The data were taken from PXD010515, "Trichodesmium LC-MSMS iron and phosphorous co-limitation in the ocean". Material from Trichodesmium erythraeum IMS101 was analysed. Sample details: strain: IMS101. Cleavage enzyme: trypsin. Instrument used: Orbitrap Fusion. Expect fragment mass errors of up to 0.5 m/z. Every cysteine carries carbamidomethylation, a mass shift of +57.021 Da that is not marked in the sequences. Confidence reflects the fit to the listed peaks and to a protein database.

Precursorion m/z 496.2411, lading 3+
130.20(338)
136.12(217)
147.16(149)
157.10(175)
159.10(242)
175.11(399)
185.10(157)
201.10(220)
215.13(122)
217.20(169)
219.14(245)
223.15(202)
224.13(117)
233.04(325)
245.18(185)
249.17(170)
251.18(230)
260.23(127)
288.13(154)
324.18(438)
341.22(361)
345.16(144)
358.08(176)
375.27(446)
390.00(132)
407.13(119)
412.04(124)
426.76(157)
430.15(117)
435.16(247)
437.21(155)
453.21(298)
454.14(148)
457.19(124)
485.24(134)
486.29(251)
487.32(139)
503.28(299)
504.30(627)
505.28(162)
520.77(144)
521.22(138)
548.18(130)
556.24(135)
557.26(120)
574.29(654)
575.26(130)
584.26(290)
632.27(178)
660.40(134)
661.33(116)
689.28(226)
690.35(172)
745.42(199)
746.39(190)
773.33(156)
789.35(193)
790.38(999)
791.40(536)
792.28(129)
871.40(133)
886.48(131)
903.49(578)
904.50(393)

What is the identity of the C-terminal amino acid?
Arginine (R)

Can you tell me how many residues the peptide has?
Residue count: 12.

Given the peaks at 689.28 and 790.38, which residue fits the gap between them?
The difference is 101.10, which corresponds to threonine (T), residue mass 101.05.

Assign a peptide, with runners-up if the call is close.
MEWHITDAQSLR
ID confidence: 0.99

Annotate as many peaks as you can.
{"y1": 175.11, "y2": 288.13, "y3": 375.27, "y4": 503.28, "y5": 574.29, "y6": 689.28, "y6²⁺": 345.16, "y7": 790.38, "y8": 903.49, "y9²⁺": 520.77, "b4": 584.26, "b7²⁺": 457.19, "y1-H2O": 157.10, "y4-H2O": 485.24, "y4-NH3": 486.29, "y8-NH3": 886.48, "a2": 233.04, "a4 or y5-H2O": 556.24, "imm. W": 159.10, "y5 M+1": 575.26, "y7 M+1": 791.40, "y8 M+1": 904.50}

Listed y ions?
y1, y2, y3, y4, y5, y6, y7, y8 and y9.

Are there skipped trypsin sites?
It has none.